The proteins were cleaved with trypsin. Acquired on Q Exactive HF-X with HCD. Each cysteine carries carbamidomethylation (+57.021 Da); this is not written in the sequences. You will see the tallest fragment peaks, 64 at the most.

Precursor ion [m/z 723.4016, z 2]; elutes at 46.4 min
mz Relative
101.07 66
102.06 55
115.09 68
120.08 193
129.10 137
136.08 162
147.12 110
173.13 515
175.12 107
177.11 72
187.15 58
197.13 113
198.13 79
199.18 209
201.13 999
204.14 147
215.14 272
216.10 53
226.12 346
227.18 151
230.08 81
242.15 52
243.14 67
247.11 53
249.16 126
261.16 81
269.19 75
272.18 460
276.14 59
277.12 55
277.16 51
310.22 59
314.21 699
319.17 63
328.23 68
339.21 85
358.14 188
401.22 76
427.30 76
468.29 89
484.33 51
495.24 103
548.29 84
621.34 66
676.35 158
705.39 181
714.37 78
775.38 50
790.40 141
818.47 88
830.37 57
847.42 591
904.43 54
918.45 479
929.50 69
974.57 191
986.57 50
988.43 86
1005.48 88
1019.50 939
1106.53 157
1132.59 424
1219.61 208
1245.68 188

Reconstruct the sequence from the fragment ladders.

The precursor, m/z 723.4016 with charge state 2+, has neutral mass 1444.789 Da.

The y ions, taken from the C-terminus, build up from water plus a proton (19.018):
y1 175.12: +156.10 = R
y2 272.18: +97.06 = P
y3 401.22: +129.04 = E
y4 548.29: +147.07 = F
y 676.35: +128.06 = a mass that would fit Q, or A + G
y 790.40: +114.05 = N
y 847.42: +57.02 = G
y 918.45: +71.03 = A
y 1019.50: +101.05 = T
y 1132.59: +113.09 = L/I
y 1245.68: +113.09 = L/I
End of the y ladder to MH+: 200.12 = a mass that would fit L/I + S, or T + V

With a proton (1.007) as the starting point, the b ladder from the N-terminus reads:
b2 201.13: +200.12 = a mass that would fit L/I + S, or T + V
b3 314.21: +113.08 = L/I
b4 427.30: +113.09 = L/I

Combined: [200.12 Da]LLTAGN[128.06 Da]FEPR. These steps give only the mass of each gap. Each L may be isoleucine.

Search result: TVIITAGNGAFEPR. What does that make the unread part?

200.12 Da is TV, whose residues add up to 200.116.
128.06 Da is GA, whose residues add up to 128.059.
Calculated mass 1444.767 Da; observed 1444.789 Da.

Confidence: almost certain, 99%
Annotation: 201.13 (b2+); 1019.50 (y10+); 314.21 (b3+); 847.42 (y8+); 173.13 (a2+); 918.45 (y9+); 272.18 (y2+); 1132.59 (y11+); 215.14 (int(IT)); 199.18 (int(II-CO)); 120.08 (immonium F); 1245.68 (y12+); 676.35 (y6+); 227.18 (int(II)); 790.40 (y7+); 197.13 (int(IT-H2O)); 175.12 (y1+); 548.29 (y4+); 427.30 (b4+); 401.22 (y3+); 328.23 (int(IIT)); 276.14 (int(GAF)); 310.22 (int(IIT-H2O)); 187.15 (int(IT-CO)); 102.06 (immonium E); 277.12 (int(FE))